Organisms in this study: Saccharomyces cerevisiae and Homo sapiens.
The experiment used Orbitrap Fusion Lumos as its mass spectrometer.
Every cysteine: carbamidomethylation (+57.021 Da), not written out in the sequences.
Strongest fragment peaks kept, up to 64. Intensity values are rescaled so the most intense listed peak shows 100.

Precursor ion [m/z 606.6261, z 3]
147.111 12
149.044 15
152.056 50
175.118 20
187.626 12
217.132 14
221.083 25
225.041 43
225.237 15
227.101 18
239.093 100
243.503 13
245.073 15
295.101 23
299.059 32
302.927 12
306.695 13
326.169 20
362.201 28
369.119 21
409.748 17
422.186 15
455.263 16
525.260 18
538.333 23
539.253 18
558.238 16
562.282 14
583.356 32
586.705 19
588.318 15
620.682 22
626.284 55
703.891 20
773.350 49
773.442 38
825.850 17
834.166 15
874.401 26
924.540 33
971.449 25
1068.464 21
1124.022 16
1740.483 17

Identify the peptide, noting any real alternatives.
KPPFIPS(ph)PTFSNYSR (99%)

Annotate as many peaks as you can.
y1 175.118 | y4 539.253 | y5 626.284 | y6 773.350 | y7 874.401 | y8 971.449 | b5 583.356 | internal PPFI 455.263

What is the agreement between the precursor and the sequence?
Taking 606.6256 as the calculated m/z, the error equals +0.8 ppm.

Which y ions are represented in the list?
y1, y4, y5, y6, y7 and y8.